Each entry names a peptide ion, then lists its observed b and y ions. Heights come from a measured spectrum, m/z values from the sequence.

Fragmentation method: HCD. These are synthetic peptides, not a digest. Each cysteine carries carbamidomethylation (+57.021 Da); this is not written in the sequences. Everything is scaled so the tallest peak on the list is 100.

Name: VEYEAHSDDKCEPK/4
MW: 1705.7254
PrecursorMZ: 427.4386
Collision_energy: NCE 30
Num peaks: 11
147.11 29 y1
229.12 21 b2
244.17 100 y2
331.17 10 y5++
388.68 62 y6++
493.55 23 y12+++
533.24 12 y4
558.24 32 y9++
593.76 43 y10++
658.28 60 y11++
978.42 20 y8

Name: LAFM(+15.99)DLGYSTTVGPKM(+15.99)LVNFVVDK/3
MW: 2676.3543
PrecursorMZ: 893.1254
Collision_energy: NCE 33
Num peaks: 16
147.11 47 y1
185.13 73 b2
262.14 69 y2
332.20 40 b3
361.21 75 y3
460.28 24 y4
594.26 22 b5
607.34 25 y5
721.39 23 y6
820.46 17 y7
875.97 27 y16++
957.51 25 y17++
986.02 100 y18++
1042.56 30 y19++
1100.07 38 y20++
1362.74 35 y12

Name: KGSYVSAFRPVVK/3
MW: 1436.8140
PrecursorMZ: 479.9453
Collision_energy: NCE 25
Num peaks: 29
147.11 22 y1
173.13 1 y3++
186.12 2 b2
246.18 5 y2
273.16 1 b3
311.66 1 b6++
345.25 1 y3
373.24 1 y6++
408.76 1 y7++
436.22 4 b4
442.30 3 y4
452.27 4 y8++
498.77 4 b9++
501.81 5 y9++
535.29 3 b5
547.29 1 b10++
583.34 9 y10++
596.83 31 b11++
598.40 2 y5
622.32 1 b6
626.86 15 y11++
646.36 63 b12++
655.37 100 y12++
693.36 1 b7
745.47 5 y6
816.51 3 y7
903.54 11 y8
1002.61 2 y9
1192.65 1 b11

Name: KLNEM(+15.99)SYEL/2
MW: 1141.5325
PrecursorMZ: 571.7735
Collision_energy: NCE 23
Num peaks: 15
132.10 43 y1
242.19 2 b2
261.14 16 y2
356.23 4 b3
360.17 4 b6++
424.21 3 y3
441.70 6 b7++
485.27 4 b4
506.23 21 b8++
511.24 2 y4
632.31 12 b5
658.28 1 y5
719.34 34 b6
882.40 78 b7
1011.45 100 b8

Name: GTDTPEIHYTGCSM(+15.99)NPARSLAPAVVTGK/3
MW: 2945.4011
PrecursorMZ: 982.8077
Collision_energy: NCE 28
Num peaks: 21
147.11 30 y1
159.08 9 b2
204.13 78 y2
274.10 9 b3
305.18 100 y3
375.15 32 b4
404.25 43 y4
503.32 10 y5
601.25 11 b6
671.41 29 y7
714.33 16 b7
851.39 28 b8
966.99 24 y19++
1014.45 19 b9
1048.52 10 y20++
1117.05 23 y21++
1138.51 21 b21++
1222.55 20 b23++
1272.09 8 b24++
1286.64 10 y24++
1400.66 7 b27++